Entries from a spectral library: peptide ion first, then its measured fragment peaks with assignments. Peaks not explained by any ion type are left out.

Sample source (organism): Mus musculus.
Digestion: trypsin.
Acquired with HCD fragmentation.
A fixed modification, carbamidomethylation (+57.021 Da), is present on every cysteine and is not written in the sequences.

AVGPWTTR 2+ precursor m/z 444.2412
70.066 69 P immonium
72.081 100 V immonium
143.118 62 a2+
158.092 11 y1-NH3+
159.092 9 W immonium
171.113 70 b2+
175.119 48 y1+
330.677 22 y5++
359.185 8 y6++
377.214 10 y3+
563.293 17 y4+
717.367 21 y6+
Conf.: high, 99%

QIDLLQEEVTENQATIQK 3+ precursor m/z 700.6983
147.113 44 y1+
183.113 18 VT-H2O internal
201.123 27 VT internal
214.155 30 a2+
225.123 17 b2-NH3+
229.118 21 ID internal
241.082 25 EE-H2O internal
242.150 42 b2+
257.161 23 y2-H2O+
258.109 19 QE internal
258.145 31 y2-NH3+
259.092 23 EE internal
275.173 34 y2+
340.150 17 b3-NH3+
342.201 19 IDL internal
357.177 27 b3+
387.150 19 QEE internal
388.257 26 y3+
452.253 20 b4-H2O+
453.234 40 b4-NH3+
470.261 54 b4+
489.305 55 y4+
560.341 54 y5+
565.338 18 b5-H2O+
566.324 25 b5-NH3+
583.347 43 b5+
688.406 21 y6+
693.402 18 b6-H2O+
711.410 22 b6+
785.414 19 y7-NH3+
802.444 68 y7+
823.422 21 b7-NH3+
840.449 32 b7+
931.484 48 y8+
951.481 27 b8-H2O+
969.488 33 b8+
1015.514 18 y9-NH3+
1032.541 100 y9+
1068.550 26 b9+
1131.602 34 y10+
Conf.: high, 99%